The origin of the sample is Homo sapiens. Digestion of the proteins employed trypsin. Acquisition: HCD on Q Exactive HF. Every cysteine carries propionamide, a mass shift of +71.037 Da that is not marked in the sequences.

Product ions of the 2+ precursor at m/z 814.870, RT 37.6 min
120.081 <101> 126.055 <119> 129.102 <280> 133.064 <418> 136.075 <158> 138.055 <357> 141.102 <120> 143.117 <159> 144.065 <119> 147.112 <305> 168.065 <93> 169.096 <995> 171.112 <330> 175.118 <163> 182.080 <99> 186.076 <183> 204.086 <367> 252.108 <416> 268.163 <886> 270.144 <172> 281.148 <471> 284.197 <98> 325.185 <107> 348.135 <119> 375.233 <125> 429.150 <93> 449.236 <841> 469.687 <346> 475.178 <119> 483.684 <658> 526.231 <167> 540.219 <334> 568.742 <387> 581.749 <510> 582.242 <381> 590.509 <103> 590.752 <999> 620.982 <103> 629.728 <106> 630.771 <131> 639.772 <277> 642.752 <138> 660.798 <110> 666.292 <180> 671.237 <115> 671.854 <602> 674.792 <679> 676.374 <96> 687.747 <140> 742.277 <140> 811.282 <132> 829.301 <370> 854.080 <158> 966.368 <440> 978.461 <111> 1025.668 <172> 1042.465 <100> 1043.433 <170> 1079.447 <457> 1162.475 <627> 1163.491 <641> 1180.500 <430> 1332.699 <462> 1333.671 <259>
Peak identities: 182.080 -> y1; 281.148 -> y2; 449.236 -> y4; 252.108 -> b2; 671.237 -> b5; 742.277 -> b6; 829.301 -> b7; 966.368 -> b8; 483.684 -> b8²⁺; 1079.447 -> b9; 540.219 -> b9²⁺; 1180.500 -> b10; 590.752 -> b10²⁺; 674.792 -> b12²⁺; 348.135 -> b3-H2O; 811.282 -> b7-H2O; 475.178 -> b8-NH3²⁺; 1162.475 -> b10-H2O; 1163.491 -> b10-NH3; 581.749 -> b10-H2O²⁺; 582.242 -> b10-NH3²⁺; 630.771 -> b11-NH3²⁺; 666.292 -> b12-NH3²⁺; 141.102 -> internal-PA-CO; 143.117 -> internal-AV-CO; 169.096 -> internal-PA; 171.112 -> internal-AV; 268.163 -> internal-PAV; 270.144 -> internal-TPA; 136.075 -> imm Y
ID: HNNCMASHLTPAVY, very strong
Modified residues: only the fixed ones; Formula: C69H105N21O21S2; Bonds covered: 9 of 13; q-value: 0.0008; Residues whose order the peaks leave open: H1-N2, N3-M5, P11-A12